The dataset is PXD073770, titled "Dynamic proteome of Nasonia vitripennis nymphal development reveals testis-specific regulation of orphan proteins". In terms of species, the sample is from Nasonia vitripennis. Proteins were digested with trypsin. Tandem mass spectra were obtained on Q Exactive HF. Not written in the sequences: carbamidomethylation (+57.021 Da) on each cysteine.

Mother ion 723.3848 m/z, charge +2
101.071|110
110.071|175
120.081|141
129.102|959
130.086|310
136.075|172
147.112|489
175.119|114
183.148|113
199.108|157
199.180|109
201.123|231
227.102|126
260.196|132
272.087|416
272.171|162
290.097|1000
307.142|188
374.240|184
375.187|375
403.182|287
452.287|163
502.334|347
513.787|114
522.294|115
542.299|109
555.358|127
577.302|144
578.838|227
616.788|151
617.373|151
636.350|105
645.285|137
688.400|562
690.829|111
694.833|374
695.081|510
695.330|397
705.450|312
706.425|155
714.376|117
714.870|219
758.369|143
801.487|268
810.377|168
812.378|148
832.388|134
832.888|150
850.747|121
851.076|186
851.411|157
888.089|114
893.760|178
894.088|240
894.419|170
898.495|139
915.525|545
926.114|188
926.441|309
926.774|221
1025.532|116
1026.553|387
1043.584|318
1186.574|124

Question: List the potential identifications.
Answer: {"SSDIQNIADKNIK": "99%"}

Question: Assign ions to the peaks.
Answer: 290.097 (b3), 129.102 (y1-H2O), 688.400 (y6), 915.525 (y8), 147.112 (y1), 272.087 (b3-H2O), 1026.553 (y9-NH3), 375.187 (a4), 502.334 (y4), 1043.584 (y9), 130.086 (y1-NH3), 403.182 (b4), 801.487 (y7), 578.838 (y10++), 714.870 (prec-NH3++), 374.240 (y3), 812.378 (b8-NH3), 758.369 (b7), 898.495 (y8-NH3), 645.285 (b6), 260.196 (y2), 1186.574 (b11), 714.376 (prec-H2O++), 522.294 (y9++), 513.787 (y9-NH3++), 101.071 (immonium Q), 636.350 (y11++)

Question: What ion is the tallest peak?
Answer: m/z 290.097 corresponds to b3, i.e. the first 3 residues (SSD), charge 1+.